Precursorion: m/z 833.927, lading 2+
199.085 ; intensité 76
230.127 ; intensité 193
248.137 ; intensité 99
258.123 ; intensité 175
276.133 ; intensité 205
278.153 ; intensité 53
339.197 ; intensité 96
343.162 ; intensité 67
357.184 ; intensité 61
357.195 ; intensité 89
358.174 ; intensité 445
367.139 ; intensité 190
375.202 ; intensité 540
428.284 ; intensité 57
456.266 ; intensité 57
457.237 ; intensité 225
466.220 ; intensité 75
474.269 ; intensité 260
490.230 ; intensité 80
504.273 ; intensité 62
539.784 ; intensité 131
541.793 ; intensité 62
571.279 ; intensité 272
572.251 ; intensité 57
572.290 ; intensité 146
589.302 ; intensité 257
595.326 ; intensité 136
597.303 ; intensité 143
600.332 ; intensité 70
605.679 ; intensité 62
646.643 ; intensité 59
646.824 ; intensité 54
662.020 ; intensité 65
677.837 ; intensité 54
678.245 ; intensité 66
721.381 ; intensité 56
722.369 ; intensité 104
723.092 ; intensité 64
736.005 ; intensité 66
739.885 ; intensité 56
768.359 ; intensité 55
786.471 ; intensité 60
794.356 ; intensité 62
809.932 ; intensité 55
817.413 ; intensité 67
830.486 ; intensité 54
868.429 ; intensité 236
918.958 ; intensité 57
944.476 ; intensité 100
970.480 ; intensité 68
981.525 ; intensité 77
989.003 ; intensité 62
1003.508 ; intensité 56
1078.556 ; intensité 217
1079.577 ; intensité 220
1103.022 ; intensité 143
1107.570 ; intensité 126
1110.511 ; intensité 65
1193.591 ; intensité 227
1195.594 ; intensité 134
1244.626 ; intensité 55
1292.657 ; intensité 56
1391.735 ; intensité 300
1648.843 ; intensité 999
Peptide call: QFVVDPIDGTVAFMK
Confidence: high
Modifications: none; Calculated mass: 1665.8436 Da; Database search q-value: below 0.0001
Fragment matches: 278.153 = y2 | 595.326 = y5 | 868.429 = y8 | 981.525 = y9 | 1078.556 = y10 | 539.784 = y10++ | 1193.591 = y11 | 597.303 = y11++ | 1292.657 = y12 | 646.824 = y12++ | 1391.735 = y13 | 276.133 = b2 | 375.202 = b3 | 474.269 = b4 | 589.302 = b5 | 258.123 = b2-H2O | 357.195 = b3-H2O | 358.174 = b3-NH3 | 456.266 = b4-H2O | 457.237 = b4-NH3 | 571.279 = b5-H2O | 248.137 = a2

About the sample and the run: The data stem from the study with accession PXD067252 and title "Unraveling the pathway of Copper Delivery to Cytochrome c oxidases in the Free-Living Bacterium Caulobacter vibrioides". The sample was taken from Caulobacter vibrioides NA1000. Recorded for this sample: strain: NA1000; material: whole cells. Digestion was done with trypsin. What were the spectra measured on? timsTOF Pro.